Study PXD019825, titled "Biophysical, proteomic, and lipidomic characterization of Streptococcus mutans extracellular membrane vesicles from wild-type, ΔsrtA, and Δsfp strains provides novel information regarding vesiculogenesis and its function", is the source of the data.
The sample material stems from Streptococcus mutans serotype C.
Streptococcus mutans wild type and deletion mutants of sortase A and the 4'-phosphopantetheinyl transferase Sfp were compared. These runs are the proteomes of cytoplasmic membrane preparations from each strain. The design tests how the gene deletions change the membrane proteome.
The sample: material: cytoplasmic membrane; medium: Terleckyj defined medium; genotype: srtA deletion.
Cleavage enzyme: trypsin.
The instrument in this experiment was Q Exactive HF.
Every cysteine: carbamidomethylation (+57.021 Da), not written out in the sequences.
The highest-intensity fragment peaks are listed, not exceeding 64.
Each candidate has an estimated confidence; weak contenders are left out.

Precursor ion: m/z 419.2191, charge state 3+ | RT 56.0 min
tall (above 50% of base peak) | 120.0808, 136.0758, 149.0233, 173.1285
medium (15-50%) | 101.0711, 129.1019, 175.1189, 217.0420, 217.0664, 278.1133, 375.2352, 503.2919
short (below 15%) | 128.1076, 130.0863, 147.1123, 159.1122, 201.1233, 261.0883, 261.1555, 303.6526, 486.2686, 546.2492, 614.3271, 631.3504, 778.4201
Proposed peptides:
1. SIYNFQQSIR [0.99]
Mods: none; Elemental formula: C56H86N16O17; Calculated monoisotopic mass: 1254.6357 Da; Mass error: -0.2 ppm; Share of listed intensity explained: 71%; Backbone bonds with an ion: 6 of 9; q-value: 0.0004; Protein: Glutamate synthase large subunit (gltB, A0AAX1K0V6); Location: 790-799; Protein's organism: Streptococcus mutans; Precursor neutral mass: 1254.635 Da
Ion assignments:
- y1, 175.1189
- y3, 375.2352
- y4, 503.2919
- y5, 631.3504
- y6, 778.4201
- b2, 201.1233
- y4-17, 486.2686
- y5-17, 614.3271
- a2, 173.1285
- int(YN), 278.1133
- imm Q, 101.0711
- imm F, 120.0808
- imm Y, 136.0758